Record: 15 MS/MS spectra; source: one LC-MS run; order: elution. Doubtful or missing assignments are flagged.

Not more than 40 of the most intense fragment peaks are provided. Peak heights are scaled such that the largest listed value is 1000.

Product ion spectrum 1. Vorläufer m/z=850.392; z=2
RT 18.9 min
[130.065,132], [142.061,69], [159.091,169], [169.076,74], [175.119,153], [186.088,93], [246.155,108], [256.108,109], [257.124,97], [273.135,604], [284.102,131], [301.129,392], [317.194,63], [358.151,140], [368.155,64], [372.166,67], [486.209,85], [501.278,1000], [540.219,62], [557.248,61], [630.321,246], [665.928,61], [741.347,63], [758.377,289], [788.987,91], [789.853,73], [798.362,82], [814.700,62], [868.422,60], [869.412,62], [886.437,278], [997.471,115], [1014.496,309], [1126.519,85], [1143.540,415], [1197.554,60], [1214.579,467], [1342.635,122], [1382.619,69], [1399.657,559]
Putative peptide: NWGQAEQQQEPSAAR
Conf.: near certain, 99%
Modifications: none
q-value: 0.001
Fragment annotation: y5+ at 501.278; a2+ at 273.135; y13+ at 1399.657; y11+ at 1214.579; y10+ at 1143.540; b2+ at 301.129; y9+ at 1014.496; y7+ at 758.377; y8+ at 886.437; y6+ at 630.321; imm W at 159.091; y1+ at 175.119; b3+ at 358.151; b2-NH3+ at 284.102; y12+ at 1342.635; y9-NH3+ at 997.471; y2+ at 246.155; int. QQ at 257.124; int. GQ at 186.088; y10-NH3+ at 1126.519; b4+ at 486.209; y13-NH3+ at 1382.619; int. WGQ at 372.166; y7-NH3+ at 741.347; y3+ at 317.194; b5-NH3+ at 540.219; y8-NH3+ at 869.412; b5+ at 557.248; y11-NH3+ at 1197.554; y8-H2O+ at 868.422

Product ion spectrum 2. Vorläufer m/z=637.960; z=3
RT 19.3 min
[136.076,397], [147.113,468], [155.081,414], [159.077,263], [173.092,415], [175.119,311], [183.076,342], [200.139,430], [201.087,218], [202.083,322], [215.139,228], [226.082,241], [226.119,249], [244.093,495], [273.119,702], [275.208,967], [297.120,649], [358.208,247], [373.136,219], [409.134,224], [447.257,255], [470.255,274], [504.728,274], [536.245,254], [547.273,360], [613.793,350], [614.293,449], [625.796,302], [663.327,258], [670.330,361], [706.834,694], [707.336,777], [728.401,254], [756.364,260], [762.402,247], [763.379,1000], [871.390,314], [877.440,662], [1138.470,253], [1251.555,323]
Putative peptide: EANEEIDGDARPATSHLS
Conf.: toss-up, 60%
Other candidates: anything else, toss-up, 40%
Fragment annotation: b3-H2O+ at 297.120; y12++ isotope at 614.293; a2+ at 173.092; y13++ at 670.330; y11-H2O++ at 547.273; y12++ at 613.793; b2-H2O+ at 183.076; y9++ at 470.255; b2+ at 201.087

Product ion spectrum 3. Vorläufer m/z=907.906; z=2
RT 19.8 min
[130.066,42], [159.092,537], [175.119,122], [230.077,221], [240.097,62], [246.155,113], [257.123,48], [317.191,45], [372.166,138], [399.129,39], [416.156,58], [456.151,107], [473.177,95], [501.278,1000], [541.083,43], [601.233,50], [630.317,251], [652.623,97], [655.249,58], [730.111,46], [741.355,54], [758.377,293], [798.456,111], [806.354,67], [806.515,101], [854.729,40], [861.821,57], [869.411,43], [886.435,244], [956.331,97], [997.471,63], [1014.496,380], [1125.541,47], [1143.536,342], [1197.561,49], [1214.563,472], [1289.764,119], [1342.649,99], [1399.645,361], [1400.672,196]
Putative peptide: NN(deam)WGQAEQQQEPSAAR
Conf.: likely, 65%
Other candidates: N(deam)NWGQAEQQQEPSAAR, long shot, 30%
These differ only in where the modification sits.
Fragment annotation, assuming the first: y5+ at 501.278; imm W at 159.092; y11+ at 1214.563; y9+ at 1014.496; y13+ at 1399.645; y10+ at 1143.536; y7+ at 758.377; y6+ at 630.317; y8+ at 886.435; b2+ at 230.077; int. WGQ at 372.166; y1+ at 175.119; y2+ at 246.155; b4-NH3+ at 456.151; y12+ at 1342.649; b4+ at 473.177; y9-NH3+ at 997.471; b6-NH3+ at 655.249; b3+ at 416.156; y7-NH3+ at 741.355; b5+ at 601.233; y11-NH3+ at 1197.561; int. QQ at 257.123; y10-H2O+ at 1125.541; y3+ at 317.191; y8-NH3+ at 869.411; b3-NH3+ at 399.129

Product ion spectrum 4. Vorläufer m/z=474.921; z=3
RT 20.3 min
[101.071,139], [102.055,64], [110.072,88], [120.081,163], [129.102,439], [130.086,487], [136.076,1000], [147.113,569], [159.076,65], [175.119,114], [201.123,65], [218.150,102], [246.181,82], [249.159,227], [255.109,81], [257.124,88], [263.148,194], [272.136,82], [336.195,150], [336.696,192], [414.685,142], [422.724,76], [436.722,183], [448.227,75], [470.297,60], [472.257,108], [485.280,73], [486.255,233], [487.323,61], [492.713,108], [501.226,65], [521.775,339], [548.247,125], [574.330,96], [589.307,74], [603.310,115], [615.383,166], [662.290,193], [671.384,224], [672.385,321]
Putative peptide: RRPDEAFVAYAK
Conf.: near certain, 99%
Modifications: none
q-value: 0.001
Protein's organism: Salmonella enterica
Fragment annotation: imm Y at 136.076; y1+ at 147.113; y1-NH3+ at 130.086; y1-H2O+ at 129.102; b9++ at 521.775; b8++ at 486.255; b4++ at 263.148; b7++ at 436.722; imm F at 120.081; b10++ at 603.310; y2+ at 218.150; y2-NH3+ at 201.123; imm E at 102.055

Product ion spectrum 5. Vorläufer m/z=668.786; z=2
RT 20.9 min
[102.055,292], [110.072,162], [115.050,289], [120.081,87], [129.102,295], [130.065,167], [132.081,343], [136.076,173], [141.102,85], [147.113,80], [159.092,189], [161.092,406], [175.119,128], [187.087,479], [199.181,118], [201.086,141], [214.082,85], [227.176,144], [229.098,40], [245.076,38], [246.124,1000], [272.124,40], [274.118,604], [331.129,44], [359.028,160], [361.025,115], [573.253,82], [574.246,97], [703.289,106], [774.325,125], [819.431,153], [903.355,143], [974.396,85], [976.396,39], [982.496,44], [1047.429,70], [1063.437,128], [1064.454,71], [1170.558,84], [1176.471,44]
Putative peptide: SWGSDAKDEAEAA
Conf.: toss-up, 55%
Other candidates: anything else, toss-up, 45%
Fragment annotation: a2+ at 246.124; b2+ at 274.118; y2+ at 161.092; imm E at 102.055; imm W at 159.092; y11+ at 1063.437; b10+ at 1047.429; b11+ at 1176.471; y3-H2O+ at 272.124; b9+ at 976.396

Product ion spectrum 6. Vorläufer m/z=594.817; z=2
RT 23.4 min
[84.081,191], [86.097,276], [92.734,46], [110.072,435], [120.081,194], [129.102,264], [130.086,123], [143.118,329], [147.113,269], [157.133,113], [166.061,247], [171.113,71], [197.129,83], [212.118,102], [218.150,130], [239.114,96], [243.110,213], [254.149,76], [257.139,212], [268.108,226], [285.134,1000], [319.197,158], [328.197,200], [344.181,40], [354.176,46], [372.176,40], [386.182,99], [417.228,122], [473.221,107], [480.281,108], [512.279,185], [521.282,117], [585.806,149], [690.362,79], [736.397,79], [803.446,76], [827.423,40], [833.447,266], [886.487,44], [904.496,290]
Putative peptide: FHTIEELTAK
Conf.: near certain, 99%
Modifications: none
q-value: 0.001
Fragment annotation: b2+ at 285.134; imm H at 110.072; y8+ at 904.496; imm L/I at 86.097; y1+ at 147.113; y1-H2O+ at 129.102; a2+ at 257.139; imm F at 120.081; imm K-NH3 at 84.081; y9-H2O++ at 512.279; y3+ at 319.197; parent-H2O++ at 585.806; y2+ at 218.150; y1-NH3+ at 130.086; y9++ at 521.282; int. TIEE at 473.221; b3+ at 386.182; int. HT at 239.114; y6+ at 690.362; y7+ at 803.446; y8-H2O+ at 886.487; int. IEE at 372.176; int. TIE at 344.181

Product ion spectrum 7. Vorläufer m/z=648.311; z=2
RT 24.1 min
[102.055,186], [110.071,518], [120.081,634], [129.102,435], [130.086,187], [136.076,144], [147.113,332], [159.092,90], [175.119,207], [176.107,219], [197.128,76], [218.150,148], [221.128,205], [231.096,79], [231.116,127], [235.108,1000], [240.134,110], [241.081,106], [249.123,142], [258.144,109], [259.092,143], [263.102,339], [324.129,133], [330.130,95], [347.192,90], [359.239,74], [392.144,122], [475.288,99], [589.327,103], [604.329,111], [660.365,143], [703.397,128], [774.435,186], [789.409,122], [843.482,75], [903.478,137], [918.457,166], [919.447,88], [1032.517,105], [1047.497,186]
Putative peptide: DFEEAVEKAEK selected as M+1
Conf.: near certain, 99%
Modifications: none
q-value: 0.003
Fragment annotation: a2+ at 235.108; imm F at 120.081; y1-H2O+ at 129.102; b2+ at 263.102; y1+ at 147.113; y1-NH3+ at 130.086; y7+ at 774.435; imm E at 102.055; int. EE at 259.092; y8+ at 903.478; y6+ at 703.397; b3+ at 392.144; y5+ at 604.329; y2-H2O+ at 258.144; int. EE-H2O at 241.081; y9+ at 1032.517; y4+ at 475.288; int. EEA at 330.130; y3+ at 347.192; int. EE-CO at 231.096

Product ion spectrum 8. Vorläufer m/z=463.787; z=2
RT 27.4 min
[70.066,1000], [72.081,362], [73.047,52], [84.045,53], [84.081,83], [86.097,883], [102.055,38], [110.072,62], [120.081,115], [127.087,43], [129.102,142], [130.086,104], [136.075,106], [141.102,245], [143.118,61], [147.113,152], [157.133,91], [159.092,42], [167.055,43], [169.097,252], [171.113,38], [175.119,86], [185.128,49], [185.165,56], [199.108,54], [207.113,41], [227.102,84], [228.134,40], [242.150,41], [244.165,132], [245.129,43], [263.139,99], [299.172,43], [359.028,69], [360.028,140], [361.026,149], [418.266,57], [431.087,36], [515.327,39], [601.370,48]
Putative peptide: PALNITGIK
Conf.: toss-up, 45%
Other candidates: GGALIIGTPK, long shot, 10%; anything else, toss-up, 45%
More than one sequence is compatible with the scan.
Fragment annotation, assuming the first: imm P at 70.066; imm L/I at 86.097; b2+ at 169.097; a2+ at 141.102; y1+ at 147.113; y1-H2O+ at 129.102; y1-NH3+ at 130.086; int. AL-CO at 157.133; imm K-NH3 at 84.081; int. GI-CO at 143.118; y4+ at 418.266; int. AL at 185.128; int. ALN at 299.172; int. LN at 228.134; int. GI at 171.113

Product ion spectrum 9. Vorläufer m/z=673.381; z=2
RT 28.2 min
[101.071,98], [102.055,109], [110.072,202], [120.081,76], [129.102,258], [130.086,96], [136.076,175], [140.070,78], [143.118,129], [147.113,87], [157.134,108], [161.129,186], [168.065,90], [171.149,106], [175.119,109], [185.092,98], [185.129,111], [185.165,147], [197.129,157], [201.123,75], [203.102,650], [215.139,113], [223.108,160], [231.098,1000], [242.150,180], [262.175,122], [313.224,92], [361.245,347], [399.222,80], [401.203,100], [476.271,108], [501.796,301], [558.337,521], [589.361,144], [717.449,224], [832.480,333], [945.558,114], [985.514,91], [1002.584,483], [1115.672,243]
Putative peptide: no reliable match

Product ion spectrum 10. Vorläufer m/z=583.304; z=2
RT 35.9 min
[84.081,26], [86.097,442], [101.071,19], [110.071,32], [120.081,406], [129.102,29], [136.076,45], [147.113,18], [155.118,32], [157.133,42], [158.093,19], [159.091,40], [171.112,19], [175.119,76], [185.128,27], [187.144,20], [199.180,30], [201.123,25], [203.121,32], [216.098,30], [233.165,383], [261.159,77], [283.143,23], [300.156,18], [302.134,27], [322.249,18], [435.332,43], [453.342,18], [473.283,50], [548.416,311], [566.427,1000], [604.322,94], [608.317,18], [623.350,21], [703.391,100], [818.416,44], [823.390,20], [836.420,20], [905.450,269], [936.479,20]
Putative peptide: TNIDLSQFAR selected as M+1
Conf.: long shot, 30%
Other candidates: anything else, likely, 70%
Fragment annotation: imm L/I at 86.097; imm F at 120.081; y6-H2O+ at 703.391; y1+ at 175.119; y7-H2O+ at 818.416; b2+ at 216.098; y7+ at 836.420; imm Q at 101.071; y1-NH3+ at 158.093; y5+ at 608.317

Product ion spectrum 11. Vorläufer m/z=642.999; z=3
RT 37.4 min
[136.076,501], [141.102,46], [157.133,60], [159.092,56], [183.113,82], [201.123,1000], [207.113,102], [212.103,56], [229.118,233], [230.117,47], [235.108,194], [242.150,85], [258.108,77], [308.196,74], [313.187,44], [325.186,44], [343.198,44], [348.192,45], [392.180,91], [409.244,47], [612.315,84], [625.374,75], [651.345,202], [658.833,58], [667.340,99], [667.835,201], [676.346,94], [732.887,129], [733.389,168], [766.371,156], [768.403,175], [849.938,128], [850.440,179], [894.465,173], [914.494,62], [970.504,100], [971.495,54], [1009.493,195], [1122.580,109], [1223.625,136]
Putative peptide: none found

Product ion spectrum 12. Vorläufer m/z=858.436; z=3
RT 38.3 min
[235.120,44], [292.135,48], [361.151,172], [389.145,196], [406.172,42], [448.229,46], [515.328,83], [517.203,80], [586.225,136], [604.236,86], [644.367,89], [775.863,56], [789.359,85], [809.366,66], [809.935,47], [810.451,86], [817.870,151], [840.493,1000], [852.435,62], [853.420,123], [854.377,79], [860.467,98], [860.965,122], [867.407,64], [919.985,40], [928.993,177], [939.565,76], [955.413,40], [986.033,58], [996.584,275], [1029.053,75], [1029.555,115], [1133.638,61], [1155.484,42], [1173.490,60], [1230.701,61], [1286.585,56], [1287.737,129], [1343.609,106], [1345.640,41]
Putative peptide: AN(-nh3)GYQSLHTSMIGPHGVPVEVQIR
Conf.: toss-up, 50%
Other candidates: ANGYQ(-nh3)SLHTSMIGPHGVPVEVQIR, long shot, 20%; anything else, long shot, 30%
These differ only in where the modification sits.
Fragment annotation, assuming the first: y7+ at 840.493; y9+ at 996.584; b4+ at 389.145; y17++ at 928.993; a4+ at 361.151; b16++ at 817.870; b6-H2O+ at 586.225; y12+ at 1287.737; y16++ isotope at 860.965; y19++ isotope at 1029.555; b13+ at 1343.609; y16++ at 860.467; y5+ at 644.367; b6+ at 604.236; b15++ at 789.359; y4+ at 515.328; b5+ at 517.203; b8+ at 854.377; y8+ at 939.565; y19++ at 1029.053; b16-NH3++ at 809.366; b17++ at 867.407; parent-H2O+++ at 852.435; y11+ at 1230.701; y10+ at 1133.638; b11+ at 1173.490; b12+ at 1286.585; y15++ at 809.935; int. PH at 235.120; b11-H2O+ at 1155.484; b9+ at 955.413; y17-H2O++ at 919.985

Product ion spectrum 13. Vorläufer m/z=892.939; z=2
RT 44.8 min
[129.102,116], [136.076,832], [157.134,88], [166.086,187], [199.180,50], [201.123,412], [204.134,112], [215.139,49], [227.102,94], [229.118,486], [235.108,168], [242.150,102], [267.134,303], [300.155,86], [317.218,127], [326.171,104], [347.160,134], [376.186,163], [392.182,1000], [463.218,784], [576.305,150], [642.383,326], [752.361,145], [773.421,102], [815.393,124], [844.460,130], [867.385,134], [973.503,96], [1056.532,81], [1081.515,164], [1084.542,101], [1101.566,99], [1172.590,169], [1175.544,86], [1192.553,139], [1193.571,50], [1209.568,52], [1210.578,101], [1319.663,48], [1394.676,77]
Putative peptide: DLYAIQTLDKDGNATF
Conf.: near certain, 99%
Modifications: none
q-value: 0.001
Fragment annotation: b3+ at 392.182; imm Y at 136.076; b4+ at 463.218; b2+ at 229.118; a2+ at 201.123; y2+ at 267.134; y1+ at 166.086; int. YA at 235.108; y10+ at 1081.515; b5+ at 576.305; y7+ at 752.361; y11-NH3+ at 1192.553; y8+ at 867.385; int. IQ at 242.150; y11+ at 1209.568; int. TL at 215.139

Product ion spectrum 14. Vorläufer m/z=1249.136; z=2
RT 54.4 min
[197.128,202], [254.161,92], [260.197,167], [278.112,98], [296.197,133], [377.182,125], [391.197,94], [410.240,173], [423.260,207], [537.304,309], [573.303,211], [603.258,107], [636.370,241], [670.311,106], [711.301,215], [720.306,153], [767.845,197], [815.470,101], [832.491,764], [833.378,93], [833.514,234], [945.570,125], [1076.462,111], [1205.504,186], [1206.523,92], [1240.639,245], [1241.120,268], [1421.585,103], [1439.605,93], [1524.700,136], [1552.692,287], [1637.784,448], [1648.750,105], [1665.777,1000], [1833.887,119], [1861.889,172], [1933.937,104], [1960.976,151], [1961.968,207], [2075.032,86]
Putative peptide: RPTEGEYNEEFSLLPVVNYLK
Conf.: near certain, 99%
Modifications: none
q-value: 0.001
Fragment annotation: b14+ at 1665.777; y7+ at 832.491; a14+ at 1637.784; y4+ at 537.304; b13+ at 1552.692; y5+ at 636.370; b12-H2O++ at 711.301; int. PVVNY at 573.303; b17+ isotope at 1961.968; y3+ at 423.260; int. PV at 197.128; b13-H2O++ at 767.845; b10+ at 1205.504; int. PVVN at 410.240; b16+ at 1861.889; y2+ at 260.197; b12++ at 720.306; b17+ at 1960.976; a13+ at 1524.700; int. PVV at 296.197; y8+ at 945.570; int. VNY at 377.182; a16+ at 1833.887; b9+ at 1076.462; b10++ at 603.258; b6+ at 670.311; b14-NH3+ at 1648.750; b12-H2O+ at 1421.585; y7-NH3+ at 815.470; int. YN at 278.112; int. NYL at 391.197; b7+ at 833.378; b12+ at 1439.605; b2+ at 254.161

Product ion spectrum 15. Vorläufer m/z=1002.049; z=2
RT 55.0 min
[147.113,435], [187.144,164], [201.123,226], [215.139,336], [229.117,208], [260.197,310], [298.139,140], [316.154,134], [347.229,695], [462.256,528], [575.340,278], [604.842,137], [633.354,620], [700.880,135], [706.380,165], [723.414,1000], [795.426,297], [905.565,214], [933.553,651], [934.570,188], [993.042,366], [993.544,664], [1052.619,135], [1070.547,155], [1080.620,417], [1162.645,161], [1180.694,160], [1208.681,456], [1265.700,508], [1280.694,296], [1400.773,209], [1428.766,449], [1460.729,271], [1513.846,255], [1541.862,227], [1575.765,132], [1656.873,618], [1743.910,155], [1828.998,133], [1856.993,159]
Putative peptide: RPINLEPIFQGYIDSLK
Conf.: near certain, 99%
Modifications: none
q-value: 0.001
Protein's organism: Homo sapiens
Fragment annotation: b6+ at 723.414; y3+ at 347.229; parent-NH3++ at 993.544; b8+ at 933.553; b11++ at 633.354; b14+ at 1656.873; y4+ at 462.256; b11+ at 1265.700; b10+ at 1208.681; b12+ at 1428.766; y1+ at 147.113; b9+ at 1080.620; parent-H2O++ at 993.042; y2+ at 260.197; y7+ at 795.426; y11+ at 1280.694; y5+ at 575.340; int. SL at 201.123; a12+ at 1400.773; int. ID at 229.117; b16+ at 1856.993; b15+ at 1743.910; y9+ at 1070.547; b10++ at 604.842; a9+ at 1052.619; y16-H2O+ at 1828.998

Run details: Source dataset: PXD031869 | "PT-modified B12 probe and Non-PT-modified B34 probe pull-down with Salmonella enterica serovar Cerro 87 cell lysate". Source species: Salmonella enterica subsp. enterica serovar Cerro. Pull-down of proteins from Salmonella enterica serovar Cerro 87 lysate using biotinylated DNA probes with or without phosphorothioate (PT) modification. The design compares proteins bound to the PT-modified probe (B12) with those bound to the non-PT probe (B34), which has the same sequence. The peptides result from digestion with trypsin. The data come from Q Exactive.